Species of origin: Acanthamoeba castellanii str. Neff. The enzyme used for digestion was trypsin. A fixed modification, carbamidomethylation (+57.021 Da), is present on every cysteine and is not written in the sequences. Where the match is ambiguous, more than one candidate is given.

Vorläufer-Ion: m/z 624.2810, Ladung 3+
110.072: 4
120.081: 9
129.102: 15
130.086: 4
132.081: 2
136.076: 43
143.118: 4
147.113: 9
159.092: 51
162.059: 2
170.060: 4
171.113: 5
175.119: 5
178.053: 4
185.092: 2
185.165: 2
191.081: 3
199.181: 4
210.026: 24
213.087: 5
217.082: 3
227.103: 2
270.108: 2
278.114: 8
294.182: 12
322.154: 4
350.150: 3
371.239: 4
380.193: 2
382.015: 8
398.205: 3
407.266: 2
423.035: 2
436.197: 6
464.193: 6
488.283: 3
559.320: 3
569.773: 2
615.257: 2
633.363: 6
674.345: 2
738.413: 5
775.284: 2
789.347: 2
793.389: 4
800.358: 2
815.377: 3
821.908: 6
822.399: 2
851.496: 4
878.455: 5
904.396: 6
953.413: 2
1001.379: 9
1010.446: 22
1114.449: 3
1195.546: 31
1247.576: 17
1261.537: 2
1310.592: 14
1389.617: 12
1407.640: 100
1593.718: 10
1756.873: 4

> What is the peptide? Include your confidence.
GGYWPDGKGCCPEIFK (confidence 0.99)

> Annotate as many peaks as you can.
* 120.081 = immonium F
* 129.102 = y1-H2O+
* 130.086 = y1-NH3+
* 136.076 = immonium Y
* 147.113 = y1+
* 159.092 = immonium W
* 185.092 = int(PD-CO)
* 213.087 = int(PD)
* 227.103 = int(PE)
* 270.108 = int(PDG)
* 278.114 = b3+
* 294.182 = y2+
* 322.154 = int(YW-CO)
* 350.150 = int(YW)
* 398.205 = int(PDGK)
* 407.266 = y3+
* 436.197 = a4+
* 464.193 = b4+
* 569.773 = y9++
* 615.257 = int(PDGKGC)
* 633.363 = y5+
* 793.389 = y6+
* 1010.446 = y8+
* 1310.592 = y11+
* 1407.640 = y12+
* 1593.718 = y13+

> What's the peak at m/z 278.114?
m/z 278.114, ion b3+, the first 3 residues (GGY), charge 1+.

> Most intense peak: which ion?
m/z 1407.640 represents y12+, namely the last 12 residues (PDGKGCCPEIFK), charge 1+.